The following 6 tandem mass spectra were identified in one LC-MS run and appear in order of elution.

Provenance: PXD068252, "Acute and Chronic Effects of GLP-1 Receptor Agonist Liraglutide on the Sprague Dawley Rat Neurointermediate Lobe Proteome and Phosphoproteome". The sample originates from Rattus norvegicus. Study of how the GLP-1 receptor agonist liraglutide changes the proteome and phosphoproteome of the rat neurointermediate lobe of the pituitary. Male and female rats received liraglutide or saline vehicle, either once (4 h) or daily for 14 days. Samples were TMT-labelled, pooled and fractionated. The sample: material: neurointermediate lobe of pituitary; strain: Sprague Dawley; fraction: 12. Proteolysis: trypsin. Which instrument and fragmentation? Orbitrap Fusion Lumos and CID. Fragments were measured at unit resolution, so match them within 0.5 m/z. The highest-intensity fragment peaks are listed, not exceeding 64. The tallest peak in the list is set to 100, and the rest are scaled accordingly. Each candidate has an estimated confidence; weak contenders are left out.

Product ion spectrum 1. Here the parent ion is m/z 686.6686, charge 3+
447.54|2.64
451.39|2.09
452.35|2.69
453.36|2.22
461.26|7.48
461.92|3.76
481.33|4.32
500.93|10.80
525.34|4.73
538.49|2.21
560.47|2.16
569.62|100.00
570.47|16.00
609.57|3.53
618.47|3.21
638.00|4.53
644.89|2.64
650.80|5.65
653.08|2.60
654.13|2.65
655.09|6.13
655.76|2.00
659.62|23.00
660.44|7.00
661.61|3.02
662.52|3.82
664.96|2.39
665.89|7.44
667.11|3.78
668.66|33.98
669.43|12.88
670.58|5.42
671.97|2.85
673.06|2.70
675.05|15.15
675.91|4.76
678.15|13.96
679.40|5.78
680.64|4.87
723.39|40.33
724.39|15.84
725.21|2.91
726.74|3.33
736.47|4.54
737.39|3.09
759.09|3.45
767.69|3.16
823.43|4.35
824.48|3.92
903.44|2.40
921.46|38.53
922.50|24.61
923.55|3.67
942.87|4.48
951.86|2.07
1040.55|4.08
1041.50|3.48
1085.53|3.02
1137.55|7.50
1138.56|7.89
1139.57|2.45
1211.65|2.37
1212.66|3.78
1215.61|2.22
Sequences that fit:
* [+304.2071]-SDSEPTPGC[+57.0215]SGPGPGPVR	0.90
Mods: a TMTpro tag on the N-terminus and carbamidomethylation on C9
Intensity explained: 57%
Bonds covered: 7 of 17
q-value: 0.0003
Organism: Rattus norvegicus
Fragment assignments: {"y5": 525.34, "y7": 679.40, "y8": 736.47, "y9": 823.43, "y11": 1040.55, "y12": 1137.55, "y12(2+)": 569.62, "y14(2+)": 668.66, "b4": 723.39, "b6": 921.46, "y14-18(2+)": 659.62, "b6-18": 903.44, "b4 M+1": 724.39, "b6 M+1": 922.50}

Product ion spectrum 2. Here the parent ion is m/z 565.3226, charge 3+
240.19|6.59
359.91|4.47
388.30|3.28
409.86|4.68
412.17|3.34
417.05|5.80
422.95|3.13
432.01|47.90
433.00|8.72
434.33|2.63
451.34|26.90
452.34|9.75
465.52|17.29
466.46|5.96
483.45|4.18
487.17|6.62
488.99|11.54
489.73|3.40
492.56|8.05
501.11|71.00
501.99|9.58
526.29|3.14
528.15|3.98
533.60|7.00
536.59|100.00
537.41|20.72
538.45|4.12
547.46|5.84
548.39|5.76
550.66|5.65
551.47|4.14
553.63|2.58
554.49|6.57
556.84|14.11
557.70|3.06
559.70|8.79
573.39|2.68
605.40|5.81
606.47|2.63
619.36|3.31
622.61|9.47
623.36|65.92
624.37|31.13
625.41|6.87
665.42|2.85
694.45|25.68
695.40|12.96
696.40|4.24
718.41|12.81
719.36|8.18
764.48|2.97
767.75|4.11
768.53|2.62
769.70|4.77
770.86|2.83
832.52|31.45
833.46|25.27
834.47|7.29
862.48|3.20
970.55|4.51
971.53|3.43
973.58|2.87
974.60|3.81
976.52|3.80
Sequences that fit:
* [+304.2071]-QWVNPAAGDK[+304.2071]	0.99
Mods: a TMTpro tag on the N-terminus and a TMTpro tag on K10
Intensity explained: 67%
Bonds covered: 7 of 9
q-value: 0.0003
Organism: Rattus norvegicus
Fragment assignments: {"y1": 451.34, "y3": 623.36, "y4": 694.45, "y6": 862.48, "y6(2+)": 432.01, "y7": 976.52, "y7(2+)": 488.99, "b2": 619.36, "b3": 718.41, "b4": 832.52, "b5(2+)": 465.52, "b6(2+)": 501.11, "b7(2+)": 536.59, "y1-17": 434.33, "y3-18": 605.40, "b9(2+) or y9-18(2+)": 622.61, "p-18(3+)": 559.70, "y1 M+1": 452.34, "y3-18 M+1": 606.47, "y3 M+1": 624.37, "y4 M+1": 695.40}

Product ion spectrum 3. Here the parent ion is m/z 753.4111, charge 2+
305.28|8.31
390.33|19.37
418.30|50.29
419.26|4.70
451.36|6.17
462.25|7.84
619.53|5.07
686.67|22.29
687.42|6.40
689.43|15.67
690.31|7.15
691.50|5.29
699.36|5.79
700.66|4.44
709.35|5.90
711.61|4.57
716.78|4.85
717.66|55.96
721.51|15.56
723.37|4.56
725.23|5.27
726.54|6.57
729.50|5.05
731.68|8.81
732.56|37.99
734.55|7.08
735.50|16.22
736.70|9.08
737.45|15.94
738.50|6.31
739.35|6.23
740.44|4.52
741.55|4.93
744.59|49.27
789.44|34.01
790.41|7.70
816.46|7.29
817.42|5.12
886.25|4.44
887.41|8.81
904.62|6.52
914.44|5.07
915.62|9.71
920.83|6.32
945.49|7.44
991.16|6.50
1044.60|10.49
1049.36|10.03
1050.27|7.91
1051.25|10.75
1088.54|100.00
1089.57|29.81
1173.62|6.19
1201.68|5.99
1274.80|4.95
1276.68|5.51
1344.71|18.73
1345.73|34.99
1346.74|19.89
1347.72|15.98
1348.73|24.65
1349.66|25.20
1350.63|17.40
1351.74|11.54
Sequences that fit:
* [+304.2071]-LPSDVVEESAR	0.99
Mods: a TMTpro tag on the N-terminus
Intensity explained: 40%
Bonds covered: 6 of 10
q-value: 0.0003
Fragment assignments: {"y4": 462.25, "y7": 789.44, "y10": 1088.54, "b1": 418.30, "b5": 816.46, "b6": 915.62, "b7": 1044.60, "b8": 1173.62, "y8-17": 887.41, "b4-18": 699.36, "a1": 390.33, "a4": 689.43, "p-18(2+)": 744.59, "b1 M+1": 419.26, "y7 M+1": 790.41, "y10 M+1": 1089.57}

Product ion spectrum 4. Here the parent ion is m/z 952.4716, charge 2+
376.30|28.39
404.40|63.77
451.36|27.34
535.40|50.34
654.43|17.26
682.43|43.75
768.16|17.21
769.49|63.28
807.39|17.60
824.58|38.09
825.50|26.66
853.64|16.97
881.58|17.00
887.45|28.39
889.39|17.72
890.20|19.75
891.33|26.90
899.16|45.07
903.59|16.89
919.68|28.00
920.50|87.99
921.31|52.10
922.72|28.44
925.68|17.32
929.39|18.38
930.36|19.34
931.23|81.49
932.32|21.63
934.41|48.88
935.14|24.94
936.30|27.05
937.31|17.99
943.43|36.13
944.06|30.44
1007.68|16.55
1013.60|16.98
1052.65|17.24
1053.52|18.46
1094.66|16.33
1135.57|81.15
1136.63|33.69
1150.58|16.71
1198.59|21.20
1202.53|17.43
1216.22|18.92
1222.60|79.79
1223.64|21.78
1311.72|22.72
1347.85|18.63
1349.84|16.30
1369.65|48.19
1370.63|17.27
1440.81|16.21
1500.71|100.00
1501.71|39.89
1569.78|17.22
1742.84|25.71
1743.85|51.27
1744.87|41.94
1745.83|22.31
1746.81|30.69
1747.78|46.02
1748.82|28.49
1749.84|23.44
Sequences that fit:
* [+304.2071]-VMFSPFGQIEEC[+57.0215]R	0.99
Mods: a TMTpro tag on the N-terminus and carbamidomethylation on C12
Intensity explained: 42%
Bonds covered: 9 of 12
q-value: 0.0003
Organism: Rattus norvegicus
Fragment assignments: {"y7": 891.33, "y9": 1135.57, "y10": 1222.60, "y11": 1369.65, "y12": 1500.71, "b1": 404.40, "b2": 535.40, "b3": 682.43, "b4": 769.49, "b6": 1013.60, "b8": 1198.59, "b9": 1311.72, "b10": 1440.81, "b11": 1569.78, "b7-18": 1052.65, "a1": 376.30, "a3": 654.43, "p-18(2+)": 943.43, "y9 M+1": 1136.63, "y10 M+1": 1223.64, "y11 M+1": 1370.63, "y12 M+1": 1501.71}

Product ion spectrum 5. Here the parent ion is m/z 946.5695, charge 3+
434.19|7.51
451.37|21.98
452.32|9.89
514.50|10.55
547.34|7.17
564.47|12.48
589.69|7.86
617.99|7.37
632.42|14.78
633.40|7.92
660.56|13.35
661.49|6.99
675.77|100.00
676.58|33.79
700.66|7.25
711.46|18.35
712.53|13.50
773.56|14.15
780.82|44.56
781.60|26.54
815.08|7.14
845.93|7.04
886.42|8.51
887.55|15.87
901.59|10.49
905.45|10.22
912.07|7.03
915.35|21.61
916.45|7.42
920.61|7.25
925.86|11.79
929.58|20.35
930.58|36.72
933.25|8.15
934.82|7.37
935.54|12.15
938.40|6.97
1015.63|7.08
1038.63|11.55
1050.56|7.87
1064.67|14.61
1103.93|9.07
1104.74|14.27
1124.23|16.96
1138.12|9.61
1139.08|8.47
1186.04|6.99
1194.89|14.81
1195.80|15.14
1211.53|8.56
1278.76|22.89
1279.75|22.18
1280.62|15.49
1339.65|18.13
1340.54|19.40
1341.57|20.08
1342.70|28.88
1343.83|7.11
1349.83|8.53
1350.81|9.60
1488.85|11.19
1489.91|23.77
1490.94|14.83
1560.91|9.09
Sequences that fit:
* [+304.2071]-LVDIK[+304.2071]GDPIPNEQVFIK[+304.2071]	0.99
Mods: a TMTpro tag on the N-terminus, a TMTpro tag on K5 and a TMTpro tag on K17
Intensity explained: 38%
Bonds covered: 10 of 16
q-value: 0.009
Fragment assignments: {"y1": 451.37, "y2": 564.47, "y3": 711.46, "y5": 938.40, "y8": 1278.76, "y10": 1488.85, "y14(2+)": 1103.93, "b3": 632.42, "b5(2+)": 589.69, "b6(2+)": 617.99, "b7": 1349.83, "b7(2+)": 675.77, "b9(2+)": 780.82, "b11(2+)": 886.42, "b15(2+)": 1138.12, "y1-17": 434.19, "y2-17": 547.34, "y5-18": 920.61, "y6-17": 1050.56, "b3 M+1": 633.40, "y8 M+1": 1279.75}

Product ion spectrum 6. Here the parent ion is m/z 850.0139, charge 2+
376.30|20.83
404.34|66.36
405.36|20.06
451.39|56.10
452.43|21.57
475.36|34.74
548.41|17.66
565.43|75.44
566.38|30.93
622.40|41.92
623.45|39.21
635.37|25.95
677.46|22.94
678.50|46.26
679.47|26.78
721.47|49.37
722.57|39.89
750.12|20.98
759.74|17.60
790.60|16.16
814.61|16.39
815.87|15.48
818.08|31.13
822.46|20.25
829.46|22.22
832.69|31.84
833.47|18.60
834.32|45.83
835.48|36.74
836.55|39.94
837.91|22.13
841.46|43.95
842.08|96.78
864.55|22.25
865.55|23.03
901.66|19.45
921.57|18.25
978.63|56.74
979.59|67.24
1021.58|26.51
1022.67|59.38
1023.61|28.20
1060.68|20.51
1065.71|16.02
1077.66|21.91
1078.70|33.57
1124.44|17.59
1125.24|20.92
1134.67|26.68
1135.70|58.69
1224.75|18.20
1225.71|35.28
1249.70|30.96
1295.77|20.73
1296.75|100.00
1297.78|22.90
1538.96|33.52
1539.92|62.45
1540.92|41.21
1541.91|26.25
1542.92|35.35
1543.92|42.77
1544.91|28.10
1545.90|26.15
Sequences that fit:
* [+304.2071]-VAFVNWINK[+304.2071]	0.99
Mods: a TMTpro tag on the N-terminus and a TMTpro tag on K9
Intensity explained: 33%
Bonds covered: 8 of 8
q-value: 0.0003
Organism: Rattus norvegicus
Fragment assignments: {"y1": 451.39, "y2": 565.43, "y3": 678.50, "y4": 864.55, "y5": 978.63, "y6": 1077.66, "y7": 1224.75, "y8": 1295.77, "b1": 404.34, "b2": 475.36, "b3": 622.40, "b4": 721.47, "b6": 1021.58, "b7": 1134.67, "y2-17": 548.41, "y6-17": 1060.68, "a1": 376.30, "b1 M+1": 405.36, "y1 M+1": 452.43, "y2 M+1": 566.38, "y3 M+1": 679.47}